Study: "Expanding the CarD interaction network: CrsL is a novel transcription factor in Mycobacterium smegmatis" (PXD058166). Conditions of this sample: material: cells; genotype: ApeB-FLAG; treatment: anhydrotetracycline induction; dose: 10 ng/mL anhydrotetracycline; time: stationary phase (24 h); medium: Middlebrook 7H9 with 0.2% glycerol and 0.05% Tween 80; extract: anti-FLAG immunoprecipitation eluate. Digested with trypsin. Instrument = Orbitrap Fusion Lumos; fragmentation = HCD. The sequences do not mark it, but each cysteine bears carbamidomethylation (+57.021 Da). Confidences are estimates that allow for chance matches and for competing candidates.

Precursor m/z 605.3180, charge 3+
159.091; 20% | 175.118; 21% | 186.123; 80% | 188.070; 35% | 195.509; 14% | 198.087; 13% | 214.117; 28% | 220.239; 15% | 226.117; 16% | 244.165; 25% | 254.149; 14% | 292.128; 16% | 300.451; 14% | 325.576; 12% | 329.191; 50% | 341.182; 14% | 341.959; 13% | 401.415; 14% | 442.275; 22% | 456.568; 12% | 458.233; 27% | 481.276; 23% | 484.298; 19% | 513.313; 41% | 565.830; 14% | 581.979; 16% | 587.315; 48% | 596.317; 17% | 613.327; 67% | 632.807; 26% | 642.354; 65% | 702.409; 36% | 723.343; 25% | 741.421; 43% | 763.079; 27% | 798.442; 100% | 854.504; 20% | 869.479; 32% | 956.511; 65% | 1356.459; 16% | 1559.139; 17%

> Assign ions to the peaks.
175.118 y1 | 329.191 y3 | 442.275 y4 | 513.313 y5 | 642.354 y6 | 741.421 y7 | 798.442 y8 | 869.479 y9 | 956.511 y10 | 214.117 b2 | 613.327 y13-H2O 2+ | 186.123 a2

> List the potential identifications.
{"NVSAQASTVSAGVEALGPR": "99%"}